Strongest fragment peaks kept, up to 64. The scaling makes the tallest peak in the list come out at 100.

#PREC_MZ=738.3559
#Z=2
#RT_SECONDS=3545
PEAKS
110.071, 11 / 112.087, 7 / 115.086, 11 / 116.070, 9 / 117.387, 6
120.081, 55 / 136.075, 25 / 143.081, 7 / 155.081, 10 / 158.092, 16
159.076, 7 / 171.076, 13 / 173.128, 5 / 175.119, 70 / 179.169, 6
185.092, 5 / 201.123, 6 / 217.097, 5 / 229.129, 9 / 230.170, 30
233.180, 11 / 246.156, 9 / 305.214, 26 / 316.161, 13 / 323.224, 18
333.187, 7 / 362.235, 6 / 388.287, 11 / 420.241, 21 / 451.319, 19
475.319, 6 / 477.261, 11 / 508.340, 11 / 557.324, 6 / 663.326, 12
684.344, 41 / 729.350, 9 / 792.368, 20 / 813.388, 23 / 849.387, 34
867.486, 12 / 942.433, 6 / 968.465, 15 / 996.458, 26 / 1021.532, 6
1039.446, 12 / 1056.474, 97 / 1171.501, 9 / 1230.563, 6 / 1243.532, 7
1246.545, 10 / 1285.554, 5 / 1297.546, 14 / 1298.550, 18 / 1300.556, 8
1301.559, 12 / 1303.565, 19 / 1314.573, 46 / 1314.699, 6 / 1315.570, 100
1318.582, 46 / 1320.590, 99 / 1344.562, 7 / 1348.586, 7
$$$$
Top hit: [+304.2071]-DNEEGFFSAR (almost certain)
Formula: C58[13C]7H95N15[15N]2O22; Monoisotopic mass: 1474.7013 Da; Intensity explained: 44%; Taxon: Homo sapiens; Observed mass: 1474.697 Da; Peptide ends: one end was not made by the enzyme; Residues the ladder does not order: none
Marked peaks: 112.087 -> Imm-R-NH3 | 120.081 -> Imm-F | 158.092 -> y1-NH3 | 175.119 -> y1 | 229.129 -> y2-NH3 | 246.156 -> y2 | 305.214 -> tag ion | 316.161 -> y3-NH3 | 333.187 -> y3 | 420.241 -> b1 | 663.326 -> b3 | 684.344 -> y6 | 729.350 -> precursor-H2O^2+ | 792.368 -> b4 | 813.388 -> y7 | 849.387 -> b5 | 942.433 -> y8 | 968.465 -> a6 | 996.458 -> b6 | 1039.446 -> y9-NH3 | 1056.474 -> y9 | 1230.563 -> b8

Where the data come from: This one is from Homo sapiens. The protease here was trypsin. Fragmentation by HCD; spectra measured on Orbitrap Exploris 480.